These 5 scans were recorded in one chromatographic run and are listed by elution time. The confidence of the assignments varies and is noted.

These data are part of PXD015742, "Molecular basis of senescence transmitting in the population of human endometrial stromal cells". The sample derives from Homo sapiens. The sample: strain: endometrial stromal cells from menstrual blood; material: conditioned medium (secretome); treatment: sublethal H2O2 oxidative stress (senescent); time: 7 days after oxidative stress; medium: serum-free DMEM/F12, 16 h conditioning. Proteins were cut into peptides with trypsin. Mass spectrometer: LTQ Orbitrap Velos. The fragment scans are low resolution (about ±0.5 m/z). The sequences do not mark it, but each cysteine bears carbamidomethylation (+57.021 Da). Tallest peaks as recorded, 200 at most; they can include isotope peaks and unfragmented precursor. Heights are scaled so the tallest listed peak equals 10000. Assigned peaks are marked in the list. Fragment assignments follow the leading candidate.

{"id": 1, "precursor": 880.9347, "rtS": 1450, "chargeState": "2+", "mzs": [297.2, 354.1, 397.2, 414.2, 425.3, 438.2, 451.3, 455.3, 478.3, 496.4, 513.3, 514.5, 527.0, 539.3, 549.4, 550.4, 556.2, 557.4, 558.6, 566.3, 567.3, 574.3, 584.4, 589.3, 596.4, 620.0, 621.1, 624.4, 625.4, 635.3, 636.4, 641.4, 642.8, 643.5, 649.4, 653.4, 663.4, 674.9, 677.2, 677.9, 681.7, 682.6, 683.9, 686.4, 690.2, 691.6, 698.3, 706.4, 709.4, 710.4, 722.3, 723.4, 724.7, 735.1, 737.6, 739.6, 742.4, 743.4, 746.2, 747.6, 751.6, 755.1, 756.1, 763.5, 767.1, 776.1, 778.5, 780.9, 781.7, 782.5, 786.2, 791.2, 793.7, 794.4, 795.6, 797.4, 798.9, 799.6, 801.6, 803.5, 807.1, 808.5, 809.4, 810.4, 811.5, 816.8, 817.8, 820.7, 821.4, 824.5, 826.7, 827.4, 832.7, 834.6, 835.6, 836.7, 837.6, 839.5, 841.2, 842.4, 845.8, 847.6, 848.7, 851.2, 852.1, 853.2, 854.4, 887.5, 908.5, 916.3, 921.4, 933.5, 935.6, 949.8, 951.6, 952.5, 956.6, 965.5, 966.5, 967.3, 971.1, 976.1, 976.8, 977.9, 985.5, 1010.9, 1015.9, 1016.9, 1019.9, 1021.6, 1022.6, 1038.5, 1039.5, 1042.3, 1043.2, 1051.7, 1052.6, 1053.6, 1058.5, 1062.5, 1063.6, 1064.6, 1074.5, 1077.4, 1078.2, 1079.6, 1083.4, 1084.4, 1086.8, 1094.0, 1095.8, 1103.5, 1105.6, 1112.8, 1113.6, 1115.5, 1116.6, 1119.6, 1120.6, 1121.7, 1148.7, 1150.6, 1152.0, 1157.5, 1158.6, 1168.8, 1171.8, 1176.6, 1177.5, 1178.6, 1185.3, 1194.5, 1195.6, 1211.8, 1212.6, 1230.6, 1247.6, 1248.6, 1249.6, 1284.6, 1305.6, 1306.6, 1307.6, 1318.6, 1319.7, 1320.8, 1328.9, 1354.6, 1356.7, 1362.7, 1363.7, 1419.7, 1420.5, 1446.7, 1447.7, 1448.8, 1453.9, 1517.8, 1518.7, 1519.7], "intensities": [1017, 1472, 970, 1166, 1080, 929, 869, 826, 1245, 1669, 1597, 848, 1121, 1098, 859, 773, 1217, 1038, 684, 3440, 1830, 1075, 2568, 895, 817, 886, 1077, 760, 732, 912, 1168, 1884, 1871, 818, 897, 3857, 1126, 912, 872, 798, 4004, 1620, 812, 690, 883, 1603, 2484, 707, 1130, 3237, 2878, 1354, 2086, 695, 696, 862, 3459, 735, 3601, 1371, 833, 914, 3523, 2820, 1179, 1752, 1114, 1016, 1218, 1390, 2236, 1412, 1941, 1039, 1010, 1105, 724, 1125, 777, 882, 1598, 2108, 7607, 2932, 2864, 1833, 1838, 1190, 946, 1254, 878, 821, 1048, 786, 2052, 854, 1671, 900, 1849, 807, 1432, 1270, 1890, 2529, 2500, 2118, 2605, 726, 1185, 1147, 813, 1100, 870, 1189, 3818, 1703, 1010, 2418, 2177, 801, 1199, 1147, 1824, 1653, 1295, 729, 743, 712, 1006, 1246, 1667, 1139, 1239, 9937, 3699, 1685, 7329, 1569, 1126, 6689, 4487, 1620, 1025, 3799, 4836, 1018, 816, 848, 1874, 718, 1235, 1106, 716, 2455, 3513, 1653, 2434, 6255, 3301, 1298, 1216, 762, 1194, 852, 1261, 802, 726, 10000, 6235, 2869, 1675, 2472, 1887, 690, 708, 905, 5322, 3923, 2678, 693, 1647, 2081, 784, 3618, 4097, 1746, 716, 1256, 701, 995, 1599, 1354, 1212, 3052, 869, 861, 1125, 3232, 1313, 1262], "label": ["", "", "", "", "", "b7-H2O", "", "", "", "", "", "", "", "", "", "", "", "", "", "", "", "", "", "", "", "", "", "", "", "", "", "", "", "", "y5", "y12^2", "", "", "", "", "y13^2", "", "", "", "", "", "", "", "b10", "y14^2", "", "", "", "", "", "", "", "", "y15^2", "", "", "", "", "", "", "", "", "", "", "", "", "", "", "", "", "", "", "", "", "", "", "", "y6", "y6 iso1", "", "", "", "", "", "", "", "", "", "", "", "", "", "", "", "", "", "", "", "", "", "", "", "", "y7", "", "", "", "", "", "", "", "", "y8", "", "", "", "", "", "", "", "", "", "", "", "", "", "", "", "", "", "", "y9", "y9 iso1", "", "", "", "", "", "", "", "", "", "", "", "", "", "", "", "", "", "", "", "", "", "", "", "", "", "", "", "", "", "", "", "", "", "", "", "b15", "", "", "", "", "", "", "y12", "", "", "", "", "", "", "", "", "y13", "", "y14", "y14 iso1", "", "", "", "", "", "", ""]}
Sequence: AGAAAGGPGVSGVCVCKSR, almost certain, 98%

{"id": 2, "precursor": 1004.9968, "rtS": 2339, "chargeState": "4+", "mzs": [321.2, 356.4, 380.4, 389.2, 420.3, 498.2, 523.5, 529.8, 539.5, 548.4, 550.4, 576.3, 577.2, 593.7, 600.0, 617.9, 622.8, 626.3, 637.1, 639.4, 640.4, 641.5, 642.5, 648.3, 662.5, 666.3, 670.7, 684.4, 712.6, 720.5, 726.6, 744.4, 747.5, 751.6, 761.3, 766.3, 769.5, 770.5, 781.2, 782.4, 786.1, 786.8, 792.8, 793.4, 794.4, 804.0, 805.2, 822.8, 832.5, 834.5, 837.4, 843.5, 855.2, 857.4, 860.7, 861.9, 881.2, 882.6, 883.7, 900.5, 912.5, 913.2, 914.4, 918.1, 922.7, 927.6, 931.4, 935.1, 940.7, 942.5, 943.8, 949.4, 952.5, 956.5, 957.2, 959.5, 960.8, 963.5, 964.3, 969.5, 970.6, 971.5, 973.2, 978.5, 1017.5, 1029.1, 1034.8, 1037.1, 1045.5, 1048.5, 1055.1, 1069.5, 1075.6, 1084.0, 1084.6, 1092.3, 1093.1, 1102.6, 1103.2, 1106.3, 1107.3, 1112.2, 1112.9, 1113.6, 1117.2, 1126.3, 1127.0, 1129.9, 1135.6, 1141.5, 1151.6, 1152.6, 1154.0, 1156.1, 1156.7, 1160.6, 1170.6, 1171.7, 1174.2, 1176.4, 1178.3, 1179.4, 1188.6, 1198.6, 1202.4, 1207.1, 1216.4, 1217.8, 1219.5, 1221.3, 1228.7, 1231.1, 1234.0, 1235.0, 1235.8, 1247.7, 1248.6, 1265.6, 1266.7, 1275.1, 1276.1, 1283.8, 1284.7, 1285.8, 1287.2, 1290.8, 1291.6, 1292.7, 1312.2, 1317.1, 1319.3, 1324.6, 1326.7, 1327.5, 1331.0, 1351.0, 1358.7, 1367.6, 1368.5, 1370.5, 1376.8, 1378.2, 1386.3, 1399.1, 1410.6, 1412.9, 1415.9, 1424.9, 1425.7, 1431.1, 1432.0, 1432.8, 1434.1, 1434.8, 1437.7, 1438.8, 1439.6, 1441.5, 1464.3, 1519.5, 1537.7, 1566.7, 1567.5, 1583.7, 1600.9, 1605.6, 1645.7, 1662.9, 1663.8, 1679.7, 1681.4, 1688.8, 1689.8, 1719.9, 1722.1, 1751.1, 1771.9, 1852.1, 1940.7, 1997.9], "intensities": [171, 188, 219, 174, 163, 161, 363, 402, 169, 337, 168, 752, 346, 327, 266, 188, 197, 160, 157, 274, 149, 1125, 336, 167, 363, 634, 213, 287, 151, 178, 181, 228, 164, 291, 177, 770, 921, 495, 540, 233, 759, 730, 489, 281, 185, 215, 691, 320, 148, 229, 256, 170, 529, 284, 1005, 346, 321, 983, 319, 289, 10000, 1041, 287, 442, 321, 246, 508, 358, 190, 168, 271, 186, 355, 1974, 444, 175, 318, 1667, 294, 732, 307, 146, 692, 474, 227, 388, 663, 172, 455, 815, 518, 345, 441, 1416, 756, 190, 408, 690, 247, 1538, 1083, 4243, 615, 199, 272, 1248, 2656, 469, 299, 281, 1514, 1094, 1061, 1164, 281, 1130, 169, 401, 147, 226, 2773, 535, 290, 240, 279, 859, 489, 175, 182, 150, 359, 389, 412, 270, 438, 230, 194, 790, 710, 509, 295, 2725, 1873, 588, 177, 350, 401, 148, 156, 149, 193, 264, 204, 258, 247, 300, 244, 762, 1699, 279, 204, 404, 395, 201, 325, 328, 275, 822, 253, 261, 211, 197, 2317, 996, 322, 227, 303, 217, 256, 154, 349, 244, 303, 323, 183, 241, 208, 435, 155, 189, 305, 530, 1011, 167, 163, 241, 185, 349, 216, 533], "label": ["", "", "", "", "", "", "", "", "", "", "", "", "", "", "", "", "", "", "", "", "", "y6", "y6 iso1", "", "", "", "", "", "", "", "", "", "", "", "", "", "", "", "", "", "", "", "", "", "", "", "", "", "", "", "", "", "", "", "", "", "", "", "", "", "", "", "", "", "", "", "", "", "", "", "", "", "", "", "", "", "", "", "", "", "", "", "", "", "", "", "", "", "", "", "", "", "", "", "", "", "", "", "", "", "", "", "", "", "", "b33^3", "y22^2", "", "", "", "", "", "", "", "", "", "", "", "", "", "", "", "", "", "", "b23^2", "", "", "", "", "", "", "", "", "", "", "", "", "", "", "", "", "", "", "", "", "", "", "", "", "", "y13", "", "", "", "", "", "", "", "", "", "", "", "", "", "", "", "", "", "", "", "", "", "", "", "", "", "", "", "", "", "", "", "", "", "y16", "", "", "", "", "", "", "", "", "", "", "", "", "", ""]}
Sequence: LENVAGPRSADEADELPPDLPKPPSPAPSSEDPGLAQPR, about even, 50%; another sequence or form, about even, 50%

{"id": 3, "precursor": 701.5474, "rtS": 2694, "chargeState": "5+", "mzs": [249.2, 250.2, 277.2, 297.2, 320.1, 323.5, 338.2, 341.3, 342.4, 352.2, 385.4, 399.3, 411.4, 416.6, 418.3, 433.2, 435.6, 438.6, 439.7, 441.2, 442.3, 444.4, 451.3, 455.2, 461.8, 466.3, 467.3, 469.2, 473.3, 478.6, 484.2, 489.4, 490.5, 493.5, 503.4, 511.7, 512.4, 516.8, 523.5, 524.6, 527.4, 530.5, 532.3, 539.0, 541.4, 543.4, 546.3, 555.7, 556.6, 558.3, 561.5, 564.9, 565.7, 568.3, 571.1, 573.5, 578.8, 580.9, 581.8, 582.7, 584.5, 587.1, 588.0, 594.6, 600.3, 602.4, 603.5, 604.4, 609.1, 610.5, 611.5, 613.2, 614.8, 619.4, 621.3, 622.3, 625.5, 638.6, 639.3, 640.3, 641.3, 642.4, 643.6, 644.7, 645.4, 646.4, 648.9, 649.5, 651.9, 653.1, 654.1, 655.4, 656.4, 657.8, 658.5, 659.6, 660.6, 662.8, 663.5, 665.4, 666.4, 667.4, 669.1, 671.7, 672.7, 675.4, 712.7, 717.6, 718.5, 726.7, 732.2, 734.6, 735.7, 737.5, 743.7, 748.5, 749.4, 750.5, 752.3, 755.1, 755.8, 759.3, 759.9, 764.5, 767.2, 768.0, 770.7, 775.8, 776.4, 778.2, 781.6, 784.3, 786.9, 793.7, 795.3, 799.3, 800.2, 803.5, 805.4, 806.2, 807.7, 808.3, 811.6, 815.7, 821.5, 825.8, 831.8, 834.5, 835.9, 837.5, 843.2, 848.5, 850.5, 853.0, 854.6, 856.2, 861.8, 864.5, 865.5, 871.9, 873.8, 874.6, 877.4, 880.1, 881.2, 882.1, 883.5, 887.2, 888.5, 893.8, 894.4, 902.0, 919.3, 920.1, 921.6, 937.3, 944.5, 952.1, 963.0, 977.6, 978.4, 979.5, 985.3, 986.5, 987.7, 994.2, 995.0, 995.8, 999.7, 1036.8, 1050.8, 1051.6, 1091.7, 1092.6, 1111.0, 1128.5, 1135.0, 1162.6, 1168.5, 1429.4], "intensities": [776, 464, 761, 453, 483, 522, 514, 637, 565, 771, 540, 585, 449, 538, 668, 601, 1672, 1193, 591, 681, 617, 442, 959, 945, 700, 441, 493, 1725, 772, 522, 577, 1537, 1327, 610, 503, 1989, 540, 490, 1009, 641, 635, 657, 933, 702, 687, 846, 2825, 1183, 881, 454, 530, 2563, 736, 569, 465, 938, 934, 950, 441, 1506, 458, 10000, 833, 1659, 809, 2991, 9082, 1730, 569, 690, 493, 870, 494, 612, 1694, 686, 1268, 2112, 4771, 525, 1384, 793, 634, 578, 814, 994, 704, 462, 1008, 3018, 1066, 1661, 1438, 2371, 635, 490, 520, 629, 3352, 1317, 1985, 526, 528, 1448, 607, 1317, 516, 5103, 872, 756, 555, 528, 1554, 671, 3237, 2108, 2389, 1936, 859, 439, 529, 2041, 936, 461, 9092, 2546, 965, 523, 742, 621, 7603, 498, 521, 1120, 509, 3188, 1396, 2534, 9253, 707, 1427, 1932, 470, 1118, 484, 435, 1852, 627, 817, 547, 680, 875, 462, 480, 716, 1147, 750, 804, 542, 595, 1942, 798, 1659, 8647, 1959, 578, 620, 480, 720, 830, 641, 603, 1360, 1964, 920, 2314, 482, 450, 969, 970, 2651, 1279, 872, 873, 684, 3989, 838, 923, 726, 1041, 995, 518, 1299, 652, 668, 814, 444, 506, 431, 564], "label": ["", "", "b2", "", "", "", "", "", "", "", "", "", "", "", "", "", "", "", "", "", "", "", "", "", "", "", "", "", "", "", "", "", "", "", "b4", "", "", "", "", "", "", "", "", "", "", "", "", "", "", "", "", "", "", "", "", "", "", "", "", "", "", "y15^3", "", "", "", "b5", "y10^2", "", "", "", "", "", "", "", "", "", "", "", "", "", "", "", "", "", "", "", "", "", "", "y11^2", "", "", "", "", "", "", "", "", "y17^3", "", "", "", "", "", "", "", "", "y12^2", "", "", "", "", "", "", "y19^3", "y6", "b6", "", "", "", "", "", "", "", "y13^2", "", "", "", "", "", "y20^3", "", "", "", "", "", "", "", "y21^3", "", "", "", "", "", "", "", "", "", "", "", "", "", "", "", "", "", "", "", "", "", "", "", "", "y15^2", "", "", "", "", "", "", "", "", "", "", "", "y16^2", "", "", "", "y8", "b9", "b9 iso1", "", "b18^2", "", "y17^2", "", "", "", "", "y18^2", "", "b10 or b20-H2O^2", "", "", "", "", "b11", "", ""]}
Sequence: YLPEVM(ox)GDGLANQINNPEVEVDITKPDM(ox)TIR, almost certain, 99%

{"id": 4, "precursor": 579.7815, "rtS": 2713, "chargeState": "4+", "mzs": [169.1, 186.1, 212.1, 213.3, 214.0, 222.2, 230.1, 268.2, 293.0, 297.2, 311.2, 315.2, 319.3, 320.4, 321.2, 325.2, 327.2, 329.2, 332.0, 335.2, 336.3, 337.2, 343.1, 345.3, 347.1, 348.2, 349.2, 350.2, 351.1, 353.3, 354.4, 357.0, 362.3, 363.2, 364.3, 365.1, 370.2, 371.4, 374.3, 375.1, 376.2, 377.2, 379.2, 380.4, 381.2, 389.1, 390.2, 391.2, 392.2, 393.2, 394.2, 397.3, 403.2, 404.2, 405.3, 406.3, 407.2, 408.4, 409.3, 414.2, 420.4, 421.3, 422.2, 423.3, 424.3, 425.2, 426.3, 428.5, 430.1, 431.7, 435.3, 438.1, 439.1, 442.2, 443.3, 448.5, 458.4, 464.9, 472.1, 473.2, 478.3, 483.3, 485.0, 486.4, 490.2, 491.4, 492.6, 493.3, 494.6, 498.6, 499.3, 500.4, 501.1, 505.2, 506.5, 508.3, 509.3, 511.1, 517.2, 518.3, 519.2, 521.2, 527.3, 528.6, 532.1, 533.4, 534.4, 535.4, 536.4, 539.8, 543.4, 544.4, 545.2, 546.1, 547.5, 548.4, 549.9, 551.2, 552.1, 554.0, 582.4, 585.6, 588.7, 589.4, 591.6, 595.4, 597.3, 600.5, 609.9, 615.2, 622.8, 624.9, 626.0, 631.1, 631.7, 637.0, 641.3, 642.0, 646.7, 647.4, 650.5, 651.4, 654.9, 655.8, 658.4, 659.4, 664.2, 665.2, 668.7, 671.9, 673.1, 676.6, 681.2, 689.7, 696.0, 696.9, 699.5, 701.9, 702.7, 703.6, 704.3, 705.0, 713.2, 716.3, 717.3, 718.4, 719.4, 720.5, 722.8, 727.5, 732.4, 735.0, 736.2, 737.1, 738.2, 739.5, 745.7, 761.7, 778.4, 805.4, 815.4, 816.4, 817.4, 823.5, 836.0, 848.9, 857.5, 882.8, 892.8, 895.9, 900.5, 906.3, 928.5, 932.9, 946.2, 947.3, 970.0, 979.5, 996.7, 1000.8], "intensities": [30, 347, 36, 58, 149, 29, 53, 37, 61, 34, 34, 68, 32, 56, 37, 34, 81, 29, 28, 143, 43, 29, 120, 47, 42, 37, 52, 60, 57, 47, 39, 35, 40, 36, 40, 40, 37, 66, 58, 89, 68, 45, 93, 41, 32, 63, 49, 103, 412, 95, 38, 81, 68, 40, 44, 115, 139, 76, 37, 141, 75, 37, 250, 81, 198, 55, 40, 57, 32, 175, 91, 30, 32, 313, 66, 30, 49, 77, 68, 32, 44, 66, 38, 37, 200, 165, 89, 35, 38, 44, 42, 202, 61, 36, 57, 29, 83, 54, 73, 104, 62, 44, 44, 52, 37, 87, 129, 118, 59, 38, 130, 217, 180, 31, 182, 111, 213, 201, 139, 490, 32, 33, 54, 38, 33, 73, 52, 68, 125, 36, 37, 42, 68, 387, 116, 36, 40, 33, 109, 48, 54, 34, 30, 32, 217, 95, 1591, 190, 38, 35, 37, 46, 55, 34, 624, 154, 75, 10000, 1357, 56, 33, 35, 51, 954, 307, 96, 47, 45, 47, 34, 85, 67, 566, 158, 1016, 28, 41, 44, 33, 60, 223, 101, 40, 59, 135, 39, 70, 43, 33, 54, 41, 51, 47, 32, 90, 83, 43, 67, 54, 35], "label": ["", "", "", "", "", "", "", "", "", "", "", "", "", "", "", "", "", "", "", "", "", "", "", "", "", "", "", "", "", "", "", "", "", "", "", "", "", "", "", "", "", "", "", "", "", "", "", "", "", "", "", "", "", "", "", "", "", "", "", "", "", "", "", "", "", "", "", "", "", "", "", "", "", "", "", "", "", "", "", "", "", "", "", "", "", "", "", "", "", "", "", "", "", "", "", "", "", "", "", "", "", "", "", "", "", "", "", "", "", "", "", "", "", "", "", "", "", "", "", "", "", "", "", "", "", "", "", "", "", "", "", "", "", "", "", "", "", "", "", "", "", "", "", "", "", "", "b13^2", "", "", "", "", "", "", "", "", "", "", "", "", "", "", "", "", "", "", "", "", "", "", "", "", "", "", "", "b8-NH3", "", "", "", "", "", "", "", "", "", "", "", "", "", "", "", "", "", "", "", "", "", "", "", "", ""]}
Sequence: LEGAIAEAEQQGEAALNDAKCK, about even, 50%; another sequence or form, about even, 50%

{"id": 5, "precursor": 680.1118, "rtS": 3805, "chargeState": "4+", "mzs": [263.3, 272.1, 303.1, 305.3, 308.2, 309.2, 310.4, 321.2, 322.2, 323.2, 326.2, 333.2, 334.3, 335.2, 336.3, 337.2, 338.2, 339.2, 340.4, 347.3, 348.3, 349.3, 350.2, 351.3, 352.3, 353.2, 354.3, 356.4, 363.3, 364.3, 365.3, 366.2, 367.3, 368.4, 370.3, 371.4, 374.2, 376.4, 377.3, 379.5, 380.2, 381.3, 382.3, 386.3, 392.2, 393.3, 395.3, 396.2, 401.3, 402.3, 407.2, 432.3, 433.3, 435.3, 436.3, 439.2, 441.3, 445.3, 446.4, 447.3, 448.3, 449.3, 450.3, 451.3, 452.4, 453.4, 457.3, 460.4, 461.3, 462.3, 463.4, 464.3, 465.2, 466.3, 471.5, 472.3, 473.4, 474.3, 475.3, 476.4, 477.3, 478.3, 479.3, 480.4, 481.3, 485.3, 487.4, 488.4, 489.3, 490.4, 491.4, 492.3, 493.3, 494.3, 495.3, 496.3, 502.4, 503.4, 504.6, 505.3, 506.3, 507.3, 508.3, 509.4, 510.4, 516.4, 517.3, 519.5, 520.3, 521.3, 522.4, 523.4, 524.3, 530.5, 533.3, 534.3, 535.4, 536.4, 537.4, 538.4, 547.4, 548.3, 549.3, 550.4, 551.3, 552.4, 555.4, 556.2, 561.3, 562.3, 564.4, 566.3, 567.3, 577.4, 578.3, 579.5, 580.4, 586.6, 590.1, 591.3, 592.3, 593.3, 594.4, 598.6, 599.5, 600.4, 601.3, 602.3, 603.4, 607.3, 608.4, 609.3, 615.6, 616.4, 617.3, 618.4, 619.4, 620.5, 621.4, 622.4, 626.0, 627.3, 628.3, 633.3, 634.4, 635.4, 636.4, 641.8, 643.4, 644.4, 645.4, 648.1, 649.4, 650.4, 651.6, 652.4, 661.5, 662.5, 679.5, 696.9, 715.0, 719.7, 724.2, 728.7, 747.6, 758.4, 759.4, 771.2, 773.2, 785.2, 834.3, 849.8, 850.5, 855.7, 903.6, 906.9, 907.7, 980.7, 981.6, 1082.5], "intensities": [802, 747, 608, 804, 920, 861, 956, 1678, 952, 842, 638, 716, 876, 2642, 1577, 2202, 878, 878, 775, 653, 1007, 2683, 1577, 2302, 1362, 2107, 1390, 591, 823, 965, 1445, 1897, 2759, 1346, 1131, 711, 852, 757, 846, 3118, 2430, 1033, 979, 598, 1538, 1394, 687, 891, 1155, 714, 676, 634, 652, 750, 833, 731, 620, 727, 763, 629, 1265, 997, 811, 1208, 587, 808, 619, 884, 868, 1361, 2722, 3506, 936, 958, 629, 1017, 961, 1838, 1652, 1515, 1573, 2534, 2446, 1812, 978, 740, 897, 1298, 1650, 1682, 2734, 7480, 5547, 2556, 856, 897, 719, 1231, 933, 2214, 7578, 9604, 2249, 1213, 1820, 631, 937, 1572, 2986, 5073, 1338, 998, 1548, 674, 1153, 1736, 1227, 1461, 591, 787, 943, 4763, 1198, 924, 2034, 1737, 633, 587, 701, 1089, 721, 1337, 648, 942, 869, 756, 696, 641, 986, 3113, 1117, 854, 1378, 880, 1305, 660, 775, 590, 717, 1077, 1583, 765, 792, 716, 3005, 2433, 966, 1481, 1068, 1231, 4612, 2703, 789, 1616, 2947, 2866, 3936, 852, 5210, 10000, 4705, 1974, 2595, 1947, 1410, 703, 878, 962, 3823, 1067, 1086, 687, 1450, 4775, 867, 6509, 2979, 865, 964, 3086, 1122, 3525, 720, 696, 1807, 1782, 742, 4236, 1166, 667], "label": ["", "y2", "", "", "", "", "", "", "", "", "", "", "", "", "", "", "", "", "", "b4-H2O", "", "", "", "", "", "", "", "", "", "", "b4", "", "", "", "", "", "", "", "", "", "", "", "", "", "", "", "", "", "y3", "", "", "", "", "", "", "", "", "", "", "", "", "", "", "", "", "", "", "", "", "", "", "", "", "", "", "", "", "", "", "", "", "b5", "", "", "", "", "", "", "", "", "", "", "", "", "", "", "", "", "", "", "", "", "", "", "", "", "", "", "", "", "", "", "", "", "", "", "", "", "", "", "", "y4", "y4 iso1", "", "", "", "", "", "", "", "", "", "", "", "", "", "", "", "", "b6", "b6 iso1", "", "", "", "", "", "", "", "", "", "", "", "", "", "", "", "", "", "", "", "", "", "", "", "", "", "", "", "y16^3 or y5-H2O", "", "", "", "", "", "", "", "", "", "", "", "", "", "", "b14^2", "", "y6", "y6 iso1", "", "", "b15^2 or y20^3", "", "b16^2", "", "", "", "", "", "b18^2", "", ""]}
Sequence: GPPIILEATLHLAEIEDM(ox)PLFEPR, highly likely, 90%